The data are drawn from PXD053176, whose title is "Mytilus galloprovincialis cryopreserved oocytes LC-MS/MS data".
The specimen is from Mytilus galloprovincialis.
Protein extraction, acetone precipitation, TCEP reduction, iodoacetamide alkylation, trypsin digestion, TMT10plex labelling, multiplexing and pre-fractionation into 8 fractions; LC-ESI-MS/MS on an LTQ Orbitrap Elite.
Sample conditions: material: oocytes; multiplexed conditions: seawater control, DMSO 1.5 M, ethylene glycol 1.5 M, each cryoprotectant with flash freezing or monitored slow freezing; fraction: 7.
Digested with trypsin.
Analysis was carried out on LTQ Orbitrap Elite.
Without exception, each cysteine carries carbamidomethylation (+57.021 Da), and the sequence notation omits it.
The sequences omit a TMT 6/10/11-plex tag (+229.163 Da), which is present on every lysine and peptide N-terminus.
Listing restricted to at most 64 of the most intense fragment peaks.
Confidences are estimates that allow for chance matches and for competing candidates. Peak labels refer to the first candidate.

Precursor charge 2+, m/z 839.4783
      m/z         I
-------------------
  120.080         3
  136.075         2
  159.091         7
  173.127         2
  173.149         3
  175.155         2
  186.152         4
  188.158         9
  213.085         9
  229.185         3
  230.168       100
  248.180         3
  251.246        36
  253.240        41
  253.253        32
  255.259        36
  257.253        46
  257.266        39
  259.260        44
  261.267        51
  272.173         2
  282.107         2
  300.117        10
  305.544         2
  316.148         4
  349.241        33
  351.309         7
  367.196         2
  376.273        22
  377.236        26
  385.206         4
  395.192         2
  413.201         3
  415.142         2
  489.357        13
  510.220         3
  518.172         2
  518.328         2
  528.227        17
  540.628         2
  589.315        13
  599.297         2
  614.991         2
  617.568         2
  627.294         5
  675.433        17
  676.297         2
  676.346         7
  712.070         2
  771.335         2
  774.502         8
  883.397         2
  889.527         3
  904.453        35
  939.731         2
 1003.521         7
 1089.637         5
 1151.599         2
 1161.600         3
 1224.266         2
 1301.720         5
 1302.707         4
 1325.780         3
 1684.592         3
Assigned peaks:
- 120.080: Imm-F
- 159.091: Imm-W
- 230.168: cleaved tag
- 282.107: internal-PDS-H2O
- 300.117: internal-PDS
- 316.148: internal-DSI
- 349.241: a1
- 376.273: y1
- 377.236: b1
- 413.201: internal-PDSI
- 489.357: y2
- 528.227: internal-PDSID
- 589.315: b3
- 627.294: internal-PDSIDV
- 675.433: y3
- 676.346: b4
- 774.502: y4
- 889.527: y5
- 904.453: b6
- 1003.521: b7
- 1089.637: y7
- 1301.720: y9
Top candidate: FPDSIDVWLK
Reliability: firm
Formula: C75[13C]8H126N14[15N]2O20
Precursor error: -7.3 ppm
Matched intensity: 45%
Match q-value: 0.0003
Source protein: Transmembrane protein 214 (MGAL_10B007178, A0A8B6EA93)
Protein positions: 127-136
Taxon: Mytilus galloprovincialis
Observed mass: 1676.942 Da